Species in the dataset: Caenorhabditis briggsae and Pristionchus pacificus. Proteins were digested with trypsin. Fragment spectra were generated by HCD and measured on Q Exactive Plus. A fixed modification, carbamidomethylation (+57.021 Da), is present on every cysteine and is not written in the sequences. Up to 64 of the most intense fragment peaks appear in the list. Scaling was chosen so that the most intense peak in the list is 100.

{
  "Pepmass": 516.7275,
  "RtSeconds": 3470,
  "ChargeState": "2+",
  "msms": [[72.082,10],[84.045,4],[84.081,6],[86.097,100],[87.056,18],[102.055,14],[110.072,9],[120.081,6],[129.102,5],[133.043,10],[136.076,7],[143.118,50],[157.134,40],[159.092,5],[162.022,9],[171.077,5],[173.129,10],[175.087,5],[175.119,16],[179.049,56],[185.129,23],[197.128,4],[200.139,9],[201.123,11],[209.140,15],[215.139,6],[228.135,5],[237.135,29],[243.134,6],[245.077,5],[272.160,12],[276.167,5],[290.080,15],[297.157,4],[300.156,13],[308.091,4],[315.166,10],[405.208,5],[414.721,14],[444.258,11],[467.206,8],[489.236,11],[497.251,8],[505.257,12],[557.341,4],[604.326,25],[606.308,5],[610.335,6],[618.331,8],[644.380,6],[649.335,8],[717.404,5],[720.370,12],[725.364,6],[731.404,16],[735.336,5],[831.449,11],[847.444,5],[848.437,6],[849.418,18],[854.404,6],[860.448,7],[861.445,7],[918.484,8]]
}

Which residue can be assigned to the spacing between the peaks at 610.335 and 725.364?
The step is 115.029; aspartate (D) has residue mass 115.027 and matches it.

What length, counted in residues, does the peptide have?
8 amino acid residues.

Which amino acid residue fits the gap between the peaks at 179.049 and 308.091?
The distance between the peaks is 129.042, which fits the residue mass of glutamate (E), 129.043.

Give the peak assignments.
179.049 (y1 +C); 308.091 (y2 +E); 237.135 (b2 +HV); 497.251 (b4 +PY); 610.335 (b5 +L); 725.364 (b6 +D); 854.404 (b7 +E); 290.080 (y2-H2O); 209.140 (a2); 489.236 (internal PYLD); 72.082 (V immonium); 84.045 (E-H2O immonium); 86.097 (L/I immonium); 102.055 (E immonium); 110.072 (H immonium); 133.043 (C(cam) immonium); 136.076 (Y immonium)

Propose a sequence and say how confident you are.
HVPYLDEC (98%)

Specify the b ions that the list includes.
b2, b4, b5, b6 and b7.

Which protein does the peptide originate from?
Peptidase (WBGene00116896, A0A2A6D0E2, Pristionchus pacificus), residues 414 to 421.

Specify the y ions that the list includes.
y1 and y2.

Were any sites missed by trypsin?
None were missed.